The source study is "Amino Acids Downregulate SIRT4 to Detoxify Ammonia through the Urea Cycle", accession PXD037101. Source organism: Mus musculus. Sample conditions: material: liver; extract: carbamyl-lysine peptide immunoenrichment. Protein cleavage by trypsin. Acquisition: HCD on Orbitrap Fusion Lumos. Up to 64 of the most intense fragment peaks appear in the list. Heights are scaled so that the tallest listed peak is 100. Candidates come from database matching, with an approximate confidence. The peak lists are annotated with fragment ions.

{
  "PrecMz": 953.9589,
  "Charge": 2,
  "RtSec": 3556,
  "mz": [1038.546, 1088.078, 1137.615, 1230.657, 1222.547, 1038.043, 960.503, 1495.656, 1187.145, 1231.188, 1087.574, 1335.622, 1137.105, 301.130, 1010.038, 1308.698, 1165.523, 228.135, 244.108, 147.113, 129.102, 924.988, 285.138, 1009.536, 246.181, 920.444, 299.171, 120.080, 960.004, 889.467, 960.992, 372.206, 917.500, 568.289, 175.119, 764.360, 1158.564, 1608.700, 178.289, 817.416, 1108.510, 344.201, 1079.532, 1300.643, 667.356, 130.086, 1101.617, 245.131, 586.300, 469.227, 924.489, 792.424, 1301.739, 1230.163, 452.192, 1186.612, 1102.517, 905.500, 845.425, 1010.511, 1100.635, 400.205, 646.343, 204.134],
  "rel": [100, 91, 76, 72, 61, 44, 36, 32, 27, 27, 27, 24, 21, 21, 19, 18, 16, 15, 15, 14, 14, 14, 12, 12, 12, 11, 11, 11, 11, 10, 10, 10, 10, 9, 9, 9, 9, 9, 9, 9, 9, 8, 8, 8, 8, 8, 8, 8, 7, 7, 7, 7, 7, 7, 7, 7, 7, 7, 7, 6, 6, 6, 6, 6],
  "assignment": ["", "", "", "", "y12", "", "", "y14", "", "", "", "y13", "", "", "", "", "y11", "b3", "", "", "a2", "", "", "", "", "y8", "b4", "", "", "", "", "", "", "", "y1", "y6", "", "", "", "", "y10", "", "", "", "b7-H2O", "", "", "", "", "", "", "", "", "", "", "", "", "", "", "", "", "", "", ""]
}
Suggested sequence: GVAALC[+57.0215]IGGGMGVAMC[+57.0215]VQR [99%]
Monoisotopic mass: 1905.9046 Da | Precursor mass error: -0.7 ppm | Backbone bonds with an ion: 10 of 18 | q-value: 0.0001 | Precursor neutral mass: 1905.903 Da